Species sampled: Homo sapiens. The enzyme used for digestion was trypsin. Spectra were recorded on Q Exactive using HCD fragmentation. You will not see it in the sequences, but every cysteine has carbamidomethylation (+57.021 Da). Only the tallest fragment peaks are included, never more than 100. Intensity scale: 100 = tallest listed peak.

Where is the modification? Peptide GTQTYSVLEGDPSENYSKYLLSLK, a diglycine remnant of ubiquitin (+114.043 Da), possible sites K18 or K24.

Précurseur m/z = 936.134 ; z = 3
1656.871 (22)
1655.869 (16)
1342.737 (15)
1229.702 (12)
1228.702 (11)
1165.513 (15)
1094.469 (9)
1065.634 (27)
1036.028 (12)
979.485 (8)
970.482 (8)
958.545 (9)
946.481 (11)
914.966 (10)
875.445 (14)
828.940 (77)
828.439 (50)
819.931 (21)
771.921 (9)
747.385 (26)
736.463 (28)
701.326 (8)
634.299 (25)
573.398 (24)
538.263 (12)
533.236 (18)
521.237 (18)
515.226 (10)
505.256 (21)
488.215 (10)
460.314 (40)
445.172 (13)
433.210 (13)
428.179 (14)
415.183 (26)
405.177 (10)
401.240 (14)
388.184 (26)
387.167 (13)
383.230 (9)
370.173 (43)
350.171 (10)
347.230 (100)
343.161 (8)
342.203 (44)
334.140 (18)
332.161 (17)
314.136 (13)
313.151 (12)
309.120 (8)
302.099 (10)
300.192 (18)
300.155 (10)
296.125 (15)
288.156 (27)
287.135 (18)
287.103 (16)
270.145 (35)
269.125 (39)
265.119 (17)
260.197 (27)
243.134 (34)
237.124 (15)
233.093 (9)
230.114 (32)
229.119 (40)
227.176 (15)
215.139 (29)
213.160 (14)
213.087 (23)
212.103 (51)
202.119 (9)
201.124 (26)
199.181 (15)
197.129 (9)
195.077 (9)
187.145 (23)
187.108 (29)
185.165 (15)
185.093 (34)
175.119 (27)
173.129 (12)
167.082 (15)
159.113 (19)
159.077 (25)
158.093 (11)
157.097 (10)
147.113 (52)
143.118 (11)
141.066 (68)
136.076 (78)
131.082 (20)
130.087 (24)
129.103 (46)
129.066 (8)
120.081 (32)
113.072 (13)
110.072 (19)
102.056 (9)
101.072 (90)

The fragment evidence, y1+ at 147.113, y3+ at 347.230 and y4+ at 460.314, agrees with K18 but not with K24. The modified site is K18, giving GTQTYSVLEGDPSENYSK[+114.0429]YLLSLK.

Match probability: 0.99
Identified fragments:
147.113	y1+ +K
260.197	y2+ +L
347.230	y3+ +S
460.314	y4+ +L
573.398	y5+ +L
736.463	y6+ +Y
1065.634	y8+ +SK[+114.0429]
1228.702	y9+ +Y
1342.737	y10+ +N
1655.869	y13+ +PSE
828.439	y13++
159.077	b2+ +GT
287.135	b3+ +Q
388.184	b4+ +T
979.485	b9+
129.103	y1-H2O+
130.087	y1-NH3+
819.931	y13-NH3++
141.066	b2-H2O+
269.125	b3-H2O+
370.173	b4-H2O+
533.236	b5-H2O+
131.082	a2+
296.125	PSE-H2O internal
300.155	LEG internal
300.192	SVL internal
302.099	EGD internal
314.136	PSE internal
332.161	YSV-H2O internal
342.203	VLE internal
350.171	YSV internal
415.183	LEGD internal
428.179	PSEN internal
101.072	imm Q
102.056	imm E
136.076	imm Y
828.940	y13++ isotope
1229.702	y9+ isotope
1656.871	y13+ isotope
Looks chimeric with: SSILLDVKPWDDETDM[+15.9949]AQLEACVR (3+), giving y1+ 175.119, b3+ 288.156, b4+ 401.240, y4+ 505.256, y5+ 634.299, y6+ 747.385, y7+ 875.445, y8+ 946.481